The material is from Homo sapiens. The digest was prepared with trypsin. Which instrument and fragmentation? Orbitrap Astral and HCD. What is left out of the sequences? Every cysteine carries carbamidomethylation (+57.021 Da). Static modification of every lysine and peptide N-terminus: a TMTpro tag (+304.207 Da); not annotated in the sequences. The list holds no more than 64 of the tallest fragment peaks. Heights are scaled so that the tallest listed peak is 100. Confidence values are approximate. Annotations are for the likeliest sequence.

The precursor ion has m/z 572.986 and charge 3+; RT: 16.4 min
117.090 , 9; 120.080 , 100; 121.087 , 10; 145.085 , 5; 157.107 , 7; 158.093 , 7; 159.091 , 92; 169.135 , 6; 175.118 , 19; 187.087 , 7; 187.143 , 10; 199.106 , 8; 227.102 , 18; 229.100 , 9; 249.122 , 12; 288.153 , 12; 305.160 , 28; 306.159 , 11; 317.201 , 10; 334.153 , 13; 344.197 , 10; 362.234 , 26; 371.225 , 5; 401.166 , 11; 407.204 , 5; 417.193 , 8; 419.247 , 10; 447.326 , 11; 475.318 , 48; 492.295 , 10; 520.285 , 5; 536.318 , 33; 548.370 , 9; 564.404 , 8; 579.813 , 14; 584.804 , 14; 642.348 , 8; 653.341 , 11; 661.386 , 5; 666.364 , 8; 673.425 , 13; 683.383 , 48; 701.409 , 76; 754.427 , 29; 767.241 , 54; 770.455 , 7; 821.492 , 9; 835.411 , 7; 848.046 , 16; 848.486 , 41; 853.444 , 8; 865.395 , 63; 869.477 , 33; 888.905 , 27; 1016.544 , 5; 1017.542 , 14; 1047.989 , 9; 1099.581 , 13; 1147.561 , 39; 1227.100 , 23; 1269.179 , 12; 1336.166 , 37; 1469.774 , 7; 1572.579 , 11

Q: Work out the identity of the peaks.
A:
175.118,y(1) +R
536.318,y(4) +TIF
683.383,y(5) +F
869.477,y(6) +W
1016.544,y(7) +F
362.234,b(1) +G
475.318,b(2) +I
701.409,b(4) +PE
848.486,b(5) +F
157.107,y(1)-H2O
158.093,y(1)-NH3
305.160,y(2)-NH3
666.364,y(5)-NH3
447.326,a(2)
199.106,PE-CO internal
227.102,PE internal
249.122,FT internal
306.159,FW-CO internal
334.153,FW internal
120.080,F immonium
159.091,W immonium

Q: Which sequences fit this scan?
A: GIPEFWFTIFR (prob. 99%)

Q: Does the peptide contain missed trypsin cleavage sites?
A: Zero.